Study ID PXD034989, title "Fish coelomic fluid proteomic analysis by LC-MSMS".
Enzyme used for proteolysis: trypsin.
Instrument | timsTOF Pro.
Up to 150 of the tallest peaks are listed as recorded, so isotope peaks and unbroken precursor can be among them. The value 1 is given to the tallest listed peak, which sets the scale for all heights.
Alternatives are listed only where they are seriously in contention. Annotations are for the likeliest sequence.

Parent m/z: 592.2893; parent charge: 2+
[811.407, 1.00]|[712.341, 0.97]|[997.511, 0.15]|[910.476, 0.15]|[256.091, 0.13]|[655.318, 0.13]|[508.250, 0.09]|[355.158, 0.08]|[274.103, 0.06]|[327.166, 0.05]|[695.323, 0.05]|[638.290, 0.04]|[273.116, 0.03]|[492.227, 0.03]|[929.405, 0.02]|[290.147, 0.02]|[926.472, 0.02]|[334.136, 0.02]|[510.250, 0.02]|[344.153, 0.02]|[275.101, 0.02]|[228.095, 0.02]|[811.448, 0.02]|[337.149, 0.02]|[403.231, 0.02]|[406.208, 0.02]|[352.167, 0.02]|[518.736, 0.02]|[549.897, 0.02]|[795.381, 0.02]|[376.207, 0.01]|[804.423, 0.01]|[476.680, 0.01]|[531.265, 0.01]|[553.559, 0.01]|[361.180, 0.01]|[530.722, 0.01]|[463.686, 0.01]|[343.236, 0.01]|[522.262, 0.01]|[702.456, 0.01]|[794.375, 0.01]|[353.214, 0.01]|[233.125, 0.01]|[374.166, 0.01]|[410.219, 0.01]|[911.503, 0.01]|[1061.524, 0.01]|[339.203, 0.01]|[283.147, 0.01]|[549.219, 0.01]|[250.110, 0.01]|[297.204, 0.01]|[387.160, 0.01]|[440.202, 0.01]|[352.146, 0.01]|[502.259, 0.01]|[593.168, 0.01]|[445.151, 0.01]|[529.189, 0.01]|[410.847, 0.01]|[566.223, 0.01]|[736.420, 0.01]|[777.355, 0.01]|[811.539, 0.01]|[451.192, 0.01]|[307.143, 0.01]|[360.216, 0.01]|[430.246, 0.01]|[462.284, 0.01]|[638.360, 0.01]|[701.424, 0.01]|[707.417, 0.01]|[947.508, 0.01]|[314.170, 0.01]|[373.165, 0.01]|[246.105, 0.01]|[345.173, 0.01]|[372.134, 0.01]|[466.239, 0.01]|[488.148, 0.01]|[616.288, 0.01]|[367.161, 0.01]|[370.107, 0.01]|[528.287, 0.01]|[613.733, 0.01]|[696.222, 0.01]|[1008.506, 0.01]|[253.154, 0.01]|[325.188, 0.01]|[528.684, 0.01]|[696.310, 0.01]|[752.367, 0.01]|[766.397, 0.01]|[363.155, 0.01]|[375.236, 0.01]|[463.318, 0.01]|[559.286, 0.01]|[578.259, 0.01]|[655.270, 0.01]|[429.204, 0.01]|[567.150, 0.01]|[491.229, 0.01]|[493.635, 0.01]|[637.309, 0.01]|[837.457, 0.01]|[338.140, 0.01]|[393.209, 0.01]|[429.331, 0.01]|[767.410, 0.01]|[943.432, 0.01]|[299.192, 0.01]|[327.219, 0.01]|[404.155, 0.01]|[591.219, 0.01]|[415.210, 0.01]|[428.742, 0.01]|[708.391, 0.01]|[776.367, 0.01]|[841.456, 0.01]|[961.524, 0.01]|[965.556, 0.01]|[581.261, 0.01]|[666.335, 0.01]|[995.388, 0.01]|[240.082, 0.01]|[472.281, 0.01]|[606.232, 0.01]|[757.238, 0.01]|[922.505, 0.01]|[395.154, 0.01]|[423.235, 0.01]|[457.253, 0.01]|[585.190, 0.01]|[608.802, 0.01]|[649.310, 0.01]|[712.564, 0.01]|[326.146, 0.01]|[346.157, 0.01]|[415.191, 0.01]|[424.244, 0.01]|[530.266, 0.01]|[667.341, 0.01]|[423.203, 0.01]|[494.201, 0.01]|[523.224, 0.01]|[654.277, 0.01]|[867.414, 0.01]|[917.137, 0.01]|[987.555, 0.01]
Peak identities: [(290.147, "y2 +DR"), (361.180, "y3 +A"), (508.250, "y4 +F"), (655.318, "y5 +F"), (712.341, "y6 +G"), (811.407, "y7 +V"), (406.208, "y7 2+"), (910.476, "y8 +V"), (997.511, "y9 +S"), (274.103, "b3 +DAS"), (273.116, "y2-NH3"), (344.153, "y3-NH3"), (491.229, "y4-NH3"), (637.309, "y5-H2O"), (638.290, "y5-NH3"), (794.375, "y7-NH3"), (256.091, "b3-H2O"), (355.158, "b4-H2O"), (246.105, "a3"), (334.136, "FAD internal"), (352.167, "GFF internal"), (403.231, "VVGF internal"), (423.203, "GFFA internal")]
Hits:
* DASVVGFFADR: 0.99
PTMs: none
Theoretical neutral mass: 1182.5669 Da
Precursor mass error: -2.4 ppm
Intensity explained: 69%
Cleavages seen: 8 of 10
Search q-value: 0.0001
Neutral mass: 1182.564 Da
Order taken from the database: D1-A2, D10-R11